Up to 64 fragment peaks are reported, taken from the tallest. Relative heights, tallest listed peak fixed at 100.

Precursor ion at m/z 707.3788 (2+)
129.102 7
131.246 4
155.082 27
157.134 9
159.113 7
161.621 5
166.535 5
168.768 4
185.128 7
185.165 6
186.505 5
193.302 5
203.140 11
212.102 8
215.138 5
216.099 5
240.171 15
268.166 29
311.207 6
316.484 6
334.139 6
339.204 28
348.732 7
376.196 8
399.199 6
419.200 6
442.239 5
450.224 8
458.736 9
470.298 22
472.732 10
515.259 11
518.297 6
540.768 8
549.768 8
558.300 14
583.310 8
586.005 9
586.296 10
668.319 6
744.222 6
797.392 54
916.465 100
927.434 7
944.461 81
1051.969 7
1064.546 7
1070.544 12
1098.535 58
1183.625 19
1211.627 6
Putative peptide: SVGRDAPNFPGLAL
P(correct): 90%
Lower-ranked matches: none found
Molecular formula: C63H100N18O19
Bonds covered: 6 of 13
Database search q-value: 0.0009
Observed mass: 1412.743 Da
Peptide ends: one end was not made by the enzyme
Order taken from the database: S1-D5, P7-N8, P10-G11, A13-L14
Fragment ions:
* 155.082 = int. PG
* 159.113 = a2
* 185.128 = y2-H2O
* 203.140 = y2
* 212.102 = int. PN
* 268.166 = int. PGL
* 339.204 = int. PGLA
* 399.199 = b8++
* 470.298 = y5
* 472.732 = b9++
* 515.259 = b5
* 540.768 = b11-H2O++
* 549.768 = b11++
* 558.300 = a6
* 586.296 = b6
* 797.392 = b8
* 916.465 = a9
* 927.434 = b9-NH3
* 944.461 = b9
* 1070.544 = a11
* 1098.535 = b11
* 1183.625 = a12
* 1211.627 = b12

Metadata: The sample comes from Caenorhabditis elegans. The sample: strain: syp-4::ha(ie29); gfp::cosa-1(meIs8); genotype: HA-tagged SYP-4, GFP-tagged COSA-1; material: meiotic nuclei from germline; time: young adult (48 hours after L1); medium: peptone-enriched nematode growth medium with E. coli OP50; treatment: bait: anti-HA antibody (SYP-4::HA); extract: anti-HA immunoprecipitation, in-gel digestion. Proteins were cut into peptides with chymotrypsin.